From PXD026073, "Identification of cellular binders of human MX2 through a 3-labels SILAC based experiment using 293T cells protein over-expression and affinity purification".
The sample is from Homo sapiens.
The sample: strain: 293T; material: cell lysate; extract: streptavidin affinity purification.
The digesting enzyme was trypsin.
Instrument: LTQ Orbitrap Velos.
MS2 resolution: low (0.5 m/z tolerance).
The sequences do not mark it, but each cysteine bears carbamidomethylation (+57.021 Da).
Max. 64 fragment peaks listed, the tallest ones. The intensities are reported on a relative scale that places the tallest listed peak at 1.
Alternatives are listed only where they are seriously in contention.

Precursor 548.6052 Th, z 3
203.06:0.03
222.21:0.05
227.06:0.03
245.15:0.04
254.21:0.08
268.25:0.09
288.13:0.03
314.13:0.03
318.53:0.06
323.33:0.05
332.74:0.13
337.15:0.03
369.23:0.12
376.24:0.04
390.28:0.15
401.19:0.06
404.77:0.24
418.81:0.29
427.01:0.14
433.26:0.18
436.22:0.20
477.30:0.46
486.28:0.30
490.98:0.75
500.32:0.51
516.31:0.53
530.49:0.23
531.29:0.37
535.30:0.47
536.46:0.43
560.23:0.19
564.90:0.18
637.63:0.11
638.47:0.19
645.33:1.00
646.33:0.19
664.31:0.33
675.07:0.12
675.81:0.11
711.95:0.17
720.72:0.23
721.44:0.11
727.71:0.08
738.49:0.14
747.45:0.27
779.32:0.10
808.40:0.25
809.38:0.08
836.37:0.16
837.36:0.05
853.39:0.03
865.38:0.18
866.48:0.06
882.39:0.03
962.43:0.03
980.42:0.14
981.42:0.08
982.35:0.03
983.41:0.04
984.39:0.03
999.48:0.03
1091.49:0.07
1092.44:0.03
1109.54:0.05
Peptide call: AHQVVEDGYEFFAK(+4.03), probability 99%
Mass error: +0.5 ppm
Share of listed intensity explained: 67%
Bonds covered: 11 of 13
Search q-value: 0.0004
Measured neutral mass: 1642.794 Da
Order not fixed by the main ion series: A1-Q3
What each peak is: 222.21 [y2] | 369.23 [y3] | 516.31 [y4] | 645.33 [y5] | 323.33 [y5 2+] | 808.40 [y6] | 404.77 [y6 2+] | 865.38 [y7] | 433.26 [y7 2+] | 980.42 [y8] | 490.98 [y8 2+] | 1109.54 [y9] | 337.15 [b3] | 436.22 [b4] | 535.30 [b5] | 268.25 [b5 2+] | 664.31 [b6] | 332.74 [b6 2+] | 779.32 [b7] | 390.28 [b7 2+] | 836.37 [b8] | 418.81 [b8 2+] | 999.48 [b9] | 500.32 [b9 2+] | 564.90 [b10 2+] | 638.47 [b11 2+] | 711.95 [b12 2+] | 747.45 [b13 2+] | 962.43 [y8-H2O] | 1091.49 [y9-H2O] | 738.49 [b13-H2O 2+] | 809.38 [y6 isotope] | 837.36 [b8 isotope] | 866.48 [y7 isotope] | 981.42 [y8 isotope]